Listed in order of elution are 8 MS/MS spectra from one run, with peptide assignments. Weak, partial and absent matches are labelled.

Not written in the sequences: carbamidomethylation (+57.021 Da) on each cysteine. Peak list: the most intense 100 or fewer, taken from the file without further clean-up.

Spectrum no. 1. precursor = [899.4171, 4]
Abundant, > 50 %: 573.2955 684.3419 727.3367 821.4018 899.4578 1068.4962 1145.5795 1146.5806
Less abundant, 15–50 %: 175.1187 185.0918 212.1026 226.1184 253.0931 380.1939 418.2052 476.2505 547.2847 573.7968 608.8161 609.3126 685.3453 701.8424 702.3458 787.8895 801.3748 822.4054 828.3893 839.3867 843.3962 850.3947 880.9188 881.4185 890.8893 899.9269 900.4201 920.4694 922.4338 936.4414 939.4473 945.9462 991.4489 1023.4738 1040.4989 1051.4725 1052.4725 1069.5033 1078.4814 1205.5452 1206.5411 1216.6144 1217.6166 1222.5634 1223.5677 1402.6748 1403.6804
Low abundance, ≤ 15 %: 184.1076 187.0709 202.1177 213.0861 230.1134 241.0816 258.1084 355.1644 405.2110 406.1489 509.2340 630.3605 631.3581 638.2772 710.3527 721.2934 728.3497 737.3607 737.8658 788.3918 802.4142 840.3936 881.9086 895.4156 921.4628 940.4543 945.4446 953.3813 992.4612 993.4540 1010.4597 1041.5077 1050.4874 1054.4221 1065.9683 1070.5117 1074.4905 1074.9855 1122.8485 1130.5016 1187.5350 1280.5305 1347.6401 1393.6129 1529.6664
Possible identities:
* QTPERPTEEPGPQEEEGETAGEAPQVHHAATER (0.99)
Modified residues: none | Formula: C148H228N46O59 | Mass error: +3.8 ppm | Bonds covered: 19 of 32 | Observed mass: 3593.639 Da
Peak identities: 175.1187 is y1, 187.0709 is int. EG, 202.1177 is a2, 212.1026 is b2-H2O, 213.0861 is b2-NH3, 226.1184 is int. PQ, 230.1134 is b2, 258.1084 is int. QE, 355.1644 is int. PQE, 380.1939 is int. PGPQ, 405.2110 is y3, 476.2505 is y4, 509.2340 is int. PGPQE, 547.2847 is y5, 573.2955 is y10++, 573.7968 is y10++ isotope, 608.8161 is y11++, 609.3126 is y11++ isotope, 638.2772 is int. PGPQEE, 684.3419 is y6, 685.3453 is y6 isotope, 701.8424 is y13++, 702.3458 is y13++ isotope, 728.3497 is y14-H2O++, 737.3607 is y14++, 737.8658 is y14++ isotope, 787.8895 is y15++, 788.3918 is y15++ isotope, 821.4018 is y7, 822.4054 is y7 isotope, 843.3962 is y16-H2O++, 880.9188 is y17++, 881.4185 is y17++ isotope, 920.4694 is y8, 922.4338 is b8-NH3, 936.4414 is y18-H2O++, 939.4473 is b8, 940.4543 is b8 isotope, 945.4446 is y18++, 945.9462 is y18++ isotope, 1040.4989 is a9, 1041.5077 is a9 isotope, 1050.4874 is b9-H2O, 1051.4725 is b9-NH3, 1052.4725 is b9-NH3 isotope, 1065.9683 is y20-NH3++, 1068.4962 is b9, 1069.5033 is b9 isotope, 1070.5117 is b9 2nd isotope, 1074.4905 is y20++, 1074.9855 is y20++ isotope, 1145.5795 is y10, 1146.5806 is y10 isotope, 1205.5452 is b11-NH3, 1206.5411 is b11-NH3 isotope, 1216.6144 is y11, 1217.6166 is y11 isotope, 1222.5634 is b11, 1223.5677 is b11 isotope, 1402.6748 is y13, 1403.6804 is y13 isotope

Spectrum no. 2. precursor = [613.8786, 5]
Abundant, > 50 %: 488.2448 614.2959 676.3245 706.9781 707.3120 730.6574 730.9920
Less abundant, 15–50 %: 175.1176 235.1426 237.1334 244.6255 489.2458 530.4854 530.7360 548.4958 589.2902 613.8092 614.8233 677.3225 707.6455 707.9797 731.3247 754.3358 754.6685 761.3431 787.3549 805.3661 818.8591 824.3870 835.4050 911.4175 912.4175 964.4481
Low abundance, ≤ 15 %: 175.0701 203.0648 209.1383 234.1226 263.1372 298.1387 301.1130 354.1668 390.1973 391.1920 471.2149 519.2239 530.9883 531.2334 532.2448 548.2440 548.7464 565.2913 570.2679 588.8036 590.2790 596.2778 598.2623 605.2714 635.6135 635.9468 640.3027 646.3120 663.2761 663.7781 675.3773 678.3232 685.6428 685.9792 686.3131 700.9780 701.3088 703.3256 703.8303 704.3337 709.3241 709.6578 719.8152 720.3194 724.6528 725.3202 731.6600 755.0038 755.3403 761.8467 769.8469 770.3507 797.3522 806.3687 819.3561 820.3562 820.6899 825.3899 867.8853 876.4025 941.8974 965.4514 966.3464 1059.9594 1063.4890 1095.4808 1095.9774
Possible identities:
* HVM(+15.99)SVHASGDASHTARDEVDAAESTPTDR (0.99)
Modified residues: oxidation on M3 | Formula: C122H193N41O50S | Mass error: +0.8 ppm | Bonds covered: 14 of 28 | Observed mass: 3064.357 Da
Peak identities: 175.1176 is y1, 209.1383 is a2, 237.1334 is b2, 244.6255 is y4++, 354.1668 is b6++, 391.1920 is y3, 471.2149 is y4-NH3, 488.2448 is y4, 489.2458 is y4 isotope, 519.2239 is b10++, 570.2679 is b5, 589.2902 is y5, 598.2623 is b12++, 635.6135 is b18+++, 635.9468 is b18+++ isotope, 676.3245 is y6, 677.3225 is y6 isotope, 678.3232 is y6 2nd isotope, 706.9781 is b20+++, 707.3120 is b20+++ isotope, 707.6455 is b20+++ 2nd isotope, 707.9797 is b20+++ 3rd isotope, 730.6574 is b21+++, 730.9920 is b21+++ isotope, 731.3247 is b21+++ 2nd isotope, 731.6600 is b21+++ 3rd isotope, 754.3358 is b22+++, 754.6685 is b22+++ isotope, 755.0038 is b22+++ 2nd isotope, 755.3403 is b22+++ 3rd isotope, 787.3549 is y7-H2O, 797.3522 is b23+++, 805.3661 is y7, 806.3687 is y7 isotope, 876.4025 is y8, 1059.9594 is b20++, 1095.4808 is b21++, 1095.9774 is b21++ isotope

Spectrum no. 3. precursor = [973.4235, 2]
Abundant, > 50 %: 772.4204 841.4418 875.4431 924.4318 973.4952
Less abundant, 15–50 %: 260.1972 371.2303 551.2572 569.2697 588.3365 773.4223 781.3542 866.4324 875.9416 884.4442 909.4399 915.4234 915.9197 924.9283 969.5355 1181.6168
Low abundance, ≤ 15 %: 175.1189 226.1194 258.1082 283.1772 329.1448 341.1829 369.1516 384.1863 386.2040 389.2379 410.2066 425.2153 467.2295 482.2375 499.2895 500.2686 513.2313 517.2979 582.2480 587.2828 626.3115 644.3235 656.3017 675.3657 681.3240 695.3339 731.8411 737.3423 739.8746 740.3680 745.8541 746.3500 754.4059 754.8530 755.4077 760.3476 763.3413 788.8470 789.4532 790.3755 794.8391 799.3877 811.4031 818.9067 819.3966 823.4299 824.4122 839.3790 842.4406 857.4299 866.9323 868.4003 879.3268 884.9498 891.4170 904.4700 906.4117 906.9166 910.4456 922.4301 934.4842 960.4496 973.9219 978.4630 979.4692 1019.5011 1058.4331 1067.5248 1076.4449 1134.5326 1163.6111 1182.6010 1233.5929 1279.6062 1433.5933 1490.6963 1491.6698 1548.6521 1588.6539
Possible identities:
* LGTGGGGS(+79.97)PDKS(+79.97)PSAQELK (0.99)
Modified residues: phosphorylation on S8 and phosphorylation on S12 | Formula: C74H126N22O35P2 | Mass error: +4.8 ppm | Bonds covered: 9 of 18 | Observed mass: 1944.832 Da
Peak identities: 258.1082 is int. QE, 260.1972 is y2, 329.1448 is int. AQE, 341.1829 is int. PDK, 371.2303 is y3-H2O, 384.1863 is int. PSAQ, 386.2040 is b5, 389.2379 is y3, 425.2153 is b6-H2O, 482.2375 is b7-H2O, 499.2895 is y4-H2O, 500.2686 is y4-NH3, 513.2313 is int. PSAQE, 517.2979 is y4, 569.2697 is b8-H3PO4, 588.3365 is y5, 626.3115 is int. PSAQEL, 675.3657 is y6, 731.8411 is y14-H3PO4++, 754.4059 is y7-H2O, 755.4077 is y7-H2O isotope, 760.3476 is y15-H3PO4++, 772.4204 is y7, 773.4223 is y7 isotope, 781.3542 is b10-H3PO4, 788.8470 is y16-H3PO4++, 794.8391 is b17-H3PO4++, 839.3790 is y17-H3PO4++, 841.4418 is y8-H3PO4, 842.4406 is y8-H3PO4 isotope, 879.3268 is b10, 909.4399 is b11-H3PO4, 910.4456 is b11-H3PO4 isotope, 924.4318 is p-H3PO4++, 924.9283 is p-H3PO4++ isotope, 969.5355 is y9-H3PO4, 1067.5248 is y9, 1076.4449 is b12-H3PO4, 1181.6168 is y11-H3PO4, 1279.6062 is y11, 1588.6539 is b17-H3PO4

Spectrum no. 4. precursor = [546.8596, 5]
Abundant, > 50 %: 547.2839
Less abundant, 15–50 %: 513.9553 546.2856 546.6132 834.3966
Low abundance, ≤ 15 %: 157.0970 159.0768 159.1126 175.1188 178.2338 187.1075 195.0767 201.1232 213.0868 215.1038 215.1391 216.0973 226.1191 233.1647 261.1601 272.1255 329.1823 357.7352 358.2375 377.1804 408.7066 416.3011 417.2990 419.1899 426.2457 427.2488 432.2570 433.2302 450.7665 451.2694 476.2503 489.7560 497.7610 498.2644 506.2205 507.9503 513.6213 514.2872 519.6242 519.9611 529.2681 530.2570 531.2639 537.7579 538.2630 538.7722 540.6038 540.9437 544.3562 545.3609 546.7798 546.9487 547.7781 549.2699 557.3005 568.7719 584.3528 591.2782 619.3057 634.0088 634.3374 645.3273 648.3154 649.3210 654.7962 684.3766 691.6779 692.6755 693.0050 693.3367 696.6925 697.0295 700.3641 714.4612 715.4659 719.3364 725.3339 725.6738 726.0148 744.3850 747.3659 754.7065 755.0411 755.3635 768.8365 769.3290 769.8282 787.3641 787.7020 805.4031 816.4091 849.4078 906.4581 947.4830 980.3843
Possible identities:
* GVDVSVGSQHEDRKDS(+79.97)PISPHFTR (0.55)
* GVDVS(+79.97)VGSQHEDRKDSPISPHFTR (0.20)
* GVDVSVGS(+79.97)QHEDRKDSPISPHFTR (0.15)
* another sequence or form (0.10)
Localization is not certain.
Observed mass: 2729.262 Da
Peak identities for the leading candidate: 157.0970 is b2, 175.1188 is y1, 272.1255 is b3, 329.1823 is y5++, 557.3005 is b6, 725.3339 is y18+++, 725.6738 is y18+++ isotope, 726.0148 is y18+++ 2nd isotope, 744.3850 is y6, 787.3641 is y20+++, 787.7020 is y20+++ isotope
Likely interfering peptide: FLSQIESDR/2 at m/z 547.78, with 261.1601 is b2, 377.1804 is y3, 476.2503 is b4, 506.2205 is y4, 619.3057 is y5, 747.3659 is y6, 834.3966 is y7, 947.4830 is y8

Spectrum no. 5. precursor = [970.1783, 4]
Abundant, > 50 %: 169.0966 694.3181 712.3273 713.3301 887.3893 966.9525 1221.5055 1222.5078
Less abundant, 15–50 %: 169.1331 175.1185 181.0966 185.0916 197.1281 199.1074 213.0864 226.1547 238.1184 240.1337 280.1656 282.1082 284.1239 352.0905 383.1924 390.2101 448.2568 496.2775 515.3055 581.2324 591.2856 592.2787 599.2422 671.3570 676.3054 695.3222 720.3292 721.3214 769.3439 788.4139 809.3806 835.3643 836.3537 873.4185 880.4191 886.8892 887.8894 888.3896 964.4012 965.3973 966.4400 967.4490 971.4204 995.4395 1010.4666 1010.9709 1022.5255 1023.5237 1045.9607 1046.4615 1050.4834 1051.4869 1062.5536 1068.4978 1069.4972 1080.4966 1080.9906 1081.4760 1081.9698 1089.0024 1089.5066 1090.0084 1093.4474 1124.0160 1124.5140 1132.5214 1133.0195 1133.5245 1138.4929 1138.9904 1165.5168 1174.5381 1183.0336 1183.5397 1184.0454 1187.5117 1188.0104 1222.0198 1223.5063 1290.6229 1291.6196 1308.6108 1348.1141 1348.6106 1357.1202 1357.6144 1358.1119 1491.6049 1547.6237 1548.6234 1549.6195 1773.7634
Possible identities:
* GEHSSTLPASTPSYTSGTSPTSLSSLEEDSDSS(+79.97)PSRR (0.60)
* GEHSSTLPASTPSYTSGTSPTSLSSLEEDSDS(+79.97)SPSRR (0.15)
* another sequence or form (0.25)
Localization is not certain.
Observed mass: 3876.684 Da
Peak identities for the leading candidate: 175.1185 is y1, 352.0905 is int. SS(+79.97)P, 515.3055 is y4, 581.2324 is b6-H2O, 599.2422 is b6, 671.3570 is y6-H3PO4, 694.3181 is b7-H2O, 695.3222 is b7-H2O isotope, 712.3273 is b7, 713.3301 is b7 isotope, 769.3439 is y6, 809.3806 is b8, 873.4185 is y8-H3PO4, 880.4191 is b9, 1050.4834 is b11-H2O, 1051.4869 is b11-H2O isotope, 1068.4978 is b11, 1069.4972 is b11 isotope, 1089.0024 is y21-H3PO4++, 1089.5066 is y21-H3PO4++ isotope, 1090.0084 is y21-H3PO4++ 2nd isotope, 1124.0160 is b23++, 1124.5140 is b23++ isotope, 1132.5214 is y22-H3PO4++, 1133.0195 is y22-H3PO4++ isotope, 1133.5245 is y22-H3PO4++ 2nd isotope, 1183.0336 is y23-H3PO4++, 1183.5397 is y23-H3PO4++ isotope, 1184.0454 is y23-H3PO4++ 2nd isotope

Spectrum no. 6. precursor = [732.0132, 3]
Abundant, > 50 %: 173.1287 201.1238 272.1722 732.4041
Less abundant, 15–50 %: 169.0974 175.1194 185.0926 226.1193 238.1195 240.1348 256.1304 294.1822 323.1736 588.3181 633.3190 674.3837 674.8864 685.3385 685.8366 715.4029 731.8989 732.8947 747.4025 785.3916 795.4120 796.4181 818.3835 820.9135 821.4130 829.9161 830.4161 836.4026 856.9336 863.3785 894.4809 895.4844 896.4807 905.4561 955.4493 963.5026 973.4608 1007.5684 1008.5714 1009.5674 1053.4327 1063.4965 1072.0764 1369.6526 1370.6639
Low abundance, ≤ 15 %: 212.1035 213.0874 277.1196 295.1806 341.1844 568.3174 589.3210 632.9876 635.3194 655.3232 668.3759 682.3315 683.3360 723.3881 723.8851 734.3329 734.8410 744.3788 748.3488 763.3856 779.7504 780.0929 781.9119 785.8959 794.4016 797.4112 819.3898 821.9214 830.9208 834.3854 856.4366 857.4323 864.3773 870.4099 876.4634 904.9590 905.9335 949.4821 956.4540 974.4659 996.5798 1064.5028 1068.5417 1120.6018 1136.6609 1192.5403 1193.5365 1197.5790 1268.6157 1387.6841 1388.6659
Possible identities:
* SLSPAATVTAELHYEQGS(+79.97)PR (0.99)
Modified residues: phosphorylation on S18 | Formula: C91H145N26O35P | Mass error: +3.4 ppm | Bonds covered: 4 of 19 | Observed mass: 2193.018 Da
Peak identities: 173.1287 is a2, 175.1194 is y1, 201.1238 is b2, 238.1195 is int. SPA-H2O, 240.1348 is int. PAA, 256.1304 is int. SPA, 272.1722 is y2, 341.1844 is int. PAAT, 655.3232 is y6-H3PO4, 685.3385 is y12-H3PO4++, 685.8366 is y12-H3PO4++ isotope, 785.3916 is y14-H3PO4++, 785.8959 is y14-H3PO4++ isotope, 818.3835 is y7-H3PO4, 819.3898 is y7-H3PO4 isotope, 820.9135 is y15-H3PO4++, 821.4130 is y15-H3PO4++ isotope, 821.9214 is y15-H3PO4++ 2nd isotope, 834.3854 is y14++, 856.4366 is y16-H3PO4++, 856.9336 is y16-H3PO4++ isotope, 857.4323 is y16-H3PO4++ 2nd isotope, 904.9590 is y17-H3PO4++, 905.4561 is y17-H3PO4++ isotope, 955.4493 is y8-H3PO4, 956.4540 is y8-H3PO4 isotope, 1197.5790 is y10-H3PO4, 1268.6157 is y11-H3PO4, 1369.6526 is y12-H3PO4, 1370.6639 is y12-H3PO4 isotope

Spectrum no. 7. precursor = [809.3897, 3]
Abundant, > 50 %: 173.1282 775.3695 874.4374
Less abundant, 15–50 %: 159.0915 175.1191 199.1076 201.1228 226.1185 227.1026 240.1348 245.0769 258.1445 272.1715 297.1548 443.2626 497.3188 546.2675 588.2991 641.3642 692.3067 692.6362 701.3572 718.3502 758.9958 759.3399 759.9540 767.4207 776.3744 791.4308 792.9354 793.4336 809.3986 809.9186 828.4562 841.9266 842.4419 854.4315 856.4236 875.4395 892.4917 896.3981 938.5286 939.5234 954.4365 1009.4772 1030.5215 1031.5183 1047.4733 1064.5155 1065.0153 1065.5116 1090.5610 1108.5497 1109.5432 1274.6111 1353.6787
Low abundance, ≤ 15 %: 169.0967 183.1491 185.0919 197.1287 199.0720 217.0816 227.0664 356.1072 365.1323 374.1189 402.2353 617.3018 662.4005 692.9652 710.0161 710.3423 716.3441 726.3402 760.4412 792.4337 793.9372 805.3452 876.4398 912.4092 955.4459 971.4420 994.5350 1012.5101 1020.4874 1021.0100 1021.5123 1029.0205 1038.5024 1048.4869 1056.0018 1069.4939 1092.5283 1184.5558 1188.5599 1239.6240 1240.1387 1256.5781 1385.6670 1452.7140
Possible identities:
* AAEDEEVPAFFKNLGS(+79.97)GSPKPR (0.65)
* AAEDEEVPAFFKNLGSGS(+79.97)PKPR (0.25)
Localization is not certain.
Observed mass: 2425.147 Da
Peak identities for the leading candidate: 175.1191 is y1, 272.1715 is y2, 497.3188 is y4, 641.3642 is y6, 767.4207 is y8-H3PO4, 792.9354 is y15-H3PO4++, 793.4336 is y15-H3PO4++ isotope, 793.9372 is y15-H3PO4++ 2nd isotope, 841.9266 is y15++, 912.4092 is b9, 994.5350 is y10-H3PO4, 1020.4874 is y18++, 1029.0205 is b20-H3PO4++, 1069.4939 is b20-NH3++, 1092.5283 is y10

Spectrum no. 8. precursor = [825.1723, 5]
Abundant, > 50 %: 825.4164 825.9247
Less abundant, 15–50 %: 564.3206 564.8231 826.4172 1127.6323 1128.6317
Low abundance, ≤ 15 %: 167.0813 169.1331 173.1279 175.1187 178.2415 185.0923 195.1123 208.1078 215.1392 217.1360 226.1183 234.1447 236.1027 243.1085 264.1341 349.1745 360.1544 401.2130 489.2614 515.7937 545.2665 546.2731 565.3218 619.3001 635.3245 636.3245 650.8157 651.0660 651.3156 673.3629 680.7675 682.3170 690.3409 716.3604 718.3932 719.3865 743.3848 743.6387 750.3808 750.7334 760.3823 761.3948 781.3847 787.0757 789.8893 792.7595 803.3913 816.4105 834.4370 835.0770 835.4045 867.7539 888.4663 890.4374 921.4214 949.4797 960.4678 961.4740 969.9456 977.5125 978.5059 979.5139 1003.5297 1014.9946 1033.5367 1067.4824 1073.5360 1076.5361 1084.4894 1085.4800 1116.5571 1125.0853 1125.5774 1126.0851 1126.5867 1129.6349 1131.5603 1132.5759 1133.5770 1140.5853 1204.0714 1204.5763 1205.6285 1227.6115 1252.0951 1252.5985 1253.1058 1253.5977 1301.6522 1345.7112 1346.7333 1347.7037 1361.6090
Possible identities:
* IMNQASEFYLASS(+79.97)PPSGSFMDDSAMHIPPGLKPHPER (0.60)
* IMNQASEFYLAS(+79.97)SPPSGSFMDDSAMHIPPGLKPHPER (0.20)
* IMNQASEFY(+79.97)LASSPPSGSFMDDSAMHIPPGLKPHPER (0.05)
* another sequence or form (0.15)
Localization is not certain.
Observed mass: 4120.825 Da
Peak identities for the leading candidate: 175.1187 is y1, 217.1360 is a2, 401.2130 is y3, 515.7937 is y9++, 564.3206 is y10++, 564.8231 is y10++ isotope, 565.3218 is y10++ 2nd isotope, 635.3245 is y5, 636.3245 is y5 isotope, 835.0770 is y23+++, 835.4045 is y23+++ isotope, 921.4214 is b8, 1084.4894 is b9, 1127.6323 is y10, 1128.6317 is y10 isotope, 1129.6349 is y10 2nd isotope, 1131.5603 is y20++, 1252.0951 is y23++, 1252.5985 is y23++ isotope, 1253.1058 is y23++ 2nd isotope, 1253.5977 is y23++ 3rd isotope

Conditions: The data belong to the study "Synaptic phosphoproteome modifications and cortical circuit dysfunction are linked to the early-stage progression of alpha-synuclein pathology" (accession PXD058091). Material from Mus musculus was analysed. Recorded for this sample: strain: C57; material: sensorimotor cortex homogenate; treatment: alpha-synuclein preformed fibrils; time: 3 months post-injection; extract: phosphopeptide enrichment (PolyMAC). The proteins had been digested by trypsin. Instrument: Orbitrap Fusion Lumos, HCD.